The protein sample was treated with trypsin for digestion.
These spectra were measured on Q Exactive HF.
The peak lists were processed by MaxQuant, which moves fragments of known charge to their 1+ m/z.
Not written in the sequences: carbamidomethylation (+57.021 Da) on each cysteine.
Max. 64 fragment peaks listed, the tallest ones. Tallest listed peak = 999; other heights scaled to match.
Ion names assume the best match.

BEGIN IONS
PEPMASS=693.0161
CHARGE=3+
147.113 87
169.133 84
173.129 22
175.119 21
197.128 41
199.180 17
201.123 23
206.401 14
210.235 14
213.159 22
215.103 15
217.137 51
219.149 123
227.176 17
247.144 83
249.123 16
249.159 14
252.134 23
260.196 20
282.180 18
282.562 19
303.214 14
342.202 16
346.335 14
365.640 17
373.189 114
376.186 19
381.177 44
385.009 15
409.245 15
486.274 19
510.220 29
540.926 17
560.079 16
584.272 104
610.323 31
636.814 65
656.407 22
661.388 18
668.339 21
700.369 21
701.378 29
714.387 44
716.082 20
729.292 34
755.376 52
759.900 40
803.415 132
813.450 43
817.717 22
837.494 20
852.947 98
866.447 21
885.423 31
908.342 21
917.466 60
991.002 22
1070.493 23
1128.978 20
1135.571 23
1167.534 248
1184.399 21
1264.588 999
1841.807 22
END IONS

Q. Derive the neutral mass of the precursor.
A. In daltons, 2076.026, from (m/z − 1.00728) × 3.

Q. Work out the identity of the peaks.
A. {"147.113": "y1+", "260.196": "y2+", "668.339": "y6+", "755.376": "y7+", "1070.493": "y10+", "1167.534": "y11+", "584.272": "y11++", "1264.588": "y12+", "373.189": "b3+", "486.274": "b4+", "714.387": "b6+", "813.450": "b7+", "217.137": "a2+", "169.133": "int. VP-CO", "197.128": "int. VP", "199.180": "int. LL-CO", "215.103": "int. DV", "227.176": "int. LL", "252.134": "int. PPG", "342.202": "int. LLD", "381.177": "int. PPGE", "510.220": "int. PPGEE"}

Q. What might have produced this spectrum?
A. IMQLLDVPPGEESGGYMIK
Chance of being right: 0.99

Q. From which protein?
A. Phenylalanine--tRNA ligase beta subunit (Farsb, Q9WUA2), residues 518 to 536.

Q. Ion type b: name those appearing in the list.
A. b3, b4, b6 and b7.

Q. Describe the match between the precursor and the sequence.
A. Theory gives m/z 693.0163; the error is then -0.3 ppm.